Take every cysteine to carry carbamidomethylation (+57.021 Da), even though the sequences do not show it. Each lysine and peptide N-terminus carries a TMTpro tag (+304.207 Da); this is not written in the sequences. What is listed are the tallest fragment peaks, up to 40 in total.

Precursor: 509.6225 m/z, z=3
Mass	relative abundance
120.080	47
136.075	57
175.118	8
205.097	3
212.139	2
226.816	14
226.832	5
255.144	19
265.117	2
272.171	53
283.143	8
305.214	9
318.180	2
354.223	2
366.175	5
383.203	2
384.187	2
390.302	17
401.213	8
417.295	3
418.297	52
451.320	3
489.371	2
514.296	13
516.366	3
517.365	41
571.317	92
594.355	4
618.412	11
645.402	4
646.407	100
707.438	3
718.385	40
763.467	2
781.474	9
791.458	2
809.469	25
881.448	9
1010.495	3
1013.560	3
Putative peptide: IVEYFGIEPR
Posterior probability: 99%
Close rivals: nothing close
Modifications: only the fixed ones | Molecular formula: C66[13C]7H112N14[15N]2O19 | Theoretical neutral mass: 1525.8465 Da | Error: -0.6 ppm | Intensity explained: 91% | Cleavages seen: 9 of 9 | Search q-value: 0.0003
Annotation: 646.407 = b3 | 571.317 = y5 | 136.075 = Imm-Y | 272.171 = y2 | 418.297 = b1 | 120.080 = Imm-F | 517.365 = b2 | 718.385 = y6 | 809.469 = b4 | 255.144 = y2-NH3 | 390.302 = a1 | 514.296 = y4 | 618.412 = a3 | 781.474 = a4 | 881.448 = y7 | 305.214 = tag ion | 401.213 = y3 | 175.118 = y1 | 1010.495 = y8 | 205.097 = FG internal | 1013.560 = b6 | 383.203 = y3-H2O | 318.180 = FGI internal | 489.371 = a2 | 384.187 = y3-NH3 | 791.458 = b4-H2O

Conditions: Organism: Bdellovibrio bacteriovorus HD100. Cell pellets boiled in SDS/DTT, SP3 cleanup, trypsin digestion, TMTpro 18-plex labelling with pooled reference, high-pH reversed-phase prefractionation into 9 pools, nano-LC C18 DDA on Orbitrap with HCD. Conditions of this sample: strain: HD100 and K-12 MG1655; material: cell pellet; genotype: wild type; medium: Ca/HEPES buffer. Protease used: trypsin. Tandem mass spectra were obtained on Orbitrap Fusion Lumos.